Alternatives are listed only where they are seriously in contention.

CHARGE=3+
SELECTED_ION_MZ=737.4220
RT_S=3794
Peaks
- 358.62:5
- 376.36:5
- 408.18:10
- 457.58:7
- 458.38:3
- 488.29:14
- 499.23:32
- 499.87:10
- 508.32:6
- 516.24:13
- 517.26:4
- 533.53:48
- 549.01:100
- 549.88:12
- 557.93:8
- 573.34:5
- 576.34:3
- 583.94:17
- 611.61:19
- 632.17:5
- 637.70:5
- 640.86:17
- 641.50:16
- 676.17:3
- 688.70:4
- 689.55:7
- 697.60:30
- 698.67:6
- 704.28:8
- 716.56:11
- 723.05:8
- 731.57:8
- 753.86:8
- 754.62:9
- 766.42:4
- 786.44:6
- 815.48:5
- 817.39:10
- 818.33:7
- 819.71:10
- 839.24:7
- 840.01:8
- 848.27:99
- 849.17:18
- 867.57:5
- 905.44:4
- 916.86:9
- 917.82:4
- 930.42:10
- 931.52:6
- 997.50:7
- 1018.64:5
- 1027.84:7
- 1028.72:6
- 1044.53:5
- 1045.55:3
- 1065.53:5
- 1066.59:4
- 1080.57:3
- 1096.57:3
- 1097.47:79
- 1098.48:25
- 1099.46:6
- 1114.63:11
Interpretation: [+229.1629]-NLMNTLNNLHQQLAK[+229.1629]
Confidence: tentative, 50%
Precursor neutral mass: 2209.244 Da
Marked peaks:
376.36 → y1
533.53 → y7++
704.28 → y10++
516.24 → b7++
786.44 → b5-NH3
817.39 → b12-NH3++ or b12-H2O++

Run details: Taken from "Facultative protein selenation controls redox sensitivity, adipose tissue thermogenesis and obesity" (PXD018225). In terms of species, the sample is from Mus musculus. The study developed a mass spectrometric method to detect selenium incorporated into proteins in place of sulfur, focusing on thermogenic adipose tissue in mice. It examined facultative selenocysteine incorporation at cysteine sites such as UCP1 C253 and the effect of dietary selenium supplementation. Proteolytic enzyme: trypsin. How were the spectra acquired? On LTQ Orbitrap Velos, using CID. Expect fragment mass errors of up to 0.5 m/z.